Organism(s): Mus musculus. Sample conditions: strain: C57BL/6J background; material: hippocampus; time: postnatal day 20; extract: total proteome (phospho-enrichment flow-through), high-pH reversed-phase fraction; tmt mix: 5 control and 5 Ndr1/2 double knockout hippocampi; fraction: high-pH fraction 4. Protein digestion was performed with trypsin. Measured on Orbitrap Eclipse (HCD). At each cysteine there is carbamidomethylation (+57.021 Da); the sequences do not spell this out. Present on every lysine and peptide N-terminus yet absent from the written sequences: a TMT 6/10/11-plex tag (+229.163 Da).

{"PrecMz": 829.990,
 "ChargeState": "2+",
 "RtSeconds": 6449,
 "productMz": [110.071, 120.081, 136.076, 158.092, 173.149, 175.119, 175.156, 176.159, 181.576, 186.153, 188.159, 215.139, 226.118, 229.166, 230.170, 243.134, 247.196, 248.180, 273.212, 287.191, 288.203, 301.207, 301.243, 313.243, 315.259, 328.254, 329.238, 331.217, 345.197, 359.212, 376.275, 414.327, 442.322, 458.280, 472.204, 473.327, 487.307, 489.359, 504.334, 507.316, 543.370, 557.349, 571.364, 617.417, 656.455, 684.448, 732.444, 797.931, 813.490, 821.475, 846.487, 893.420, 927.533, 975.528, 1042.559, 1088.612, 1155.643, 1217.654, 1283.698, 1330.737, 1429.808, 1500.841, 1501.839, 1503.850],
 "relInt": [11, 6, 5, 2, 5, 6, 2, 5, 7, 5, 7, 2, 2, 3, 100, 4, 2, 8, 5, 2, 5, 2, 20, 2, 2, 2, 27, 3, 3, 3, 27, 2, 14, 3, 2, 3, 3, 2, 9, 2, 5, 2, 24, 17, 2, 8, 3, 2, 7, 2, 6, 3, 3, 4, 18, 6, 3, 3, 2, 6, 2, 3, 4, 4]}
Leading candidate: VLELENDLQK
Probability correct: 0.99
Calculated mass: 1657.9656 Da; Bonds covered: 9 of 9; Protein: Huntingtin-interacting protein 1 (Hip1, Q8VD75); Position in protein: 979-988; Precursor neutral mass: 1657.965 Da; Residues whose order the peaks leave open: none
Annotated peaks:
ion	m/z
y1	376.275
y2	504.334
y3	617.417
y4	732.444
y5	846.487
y6	975.528
y7	1088.612
y8	1217.654
y9	1330.737
b1	329.238
b2	442.322
b3	571.364
b4	684.448
b5	813.490
b6	927.533
b7	1042.559
b8	1155.643
b9	1283.698
y2-NH3	487.307
a1	301.243
a2	414.327
a3	543.370
a4	656.455
precursor-NH3++	821.475
LE-CO internal	215.139
LE internal	243.134
LEND internal	472.204
tag ion	230.170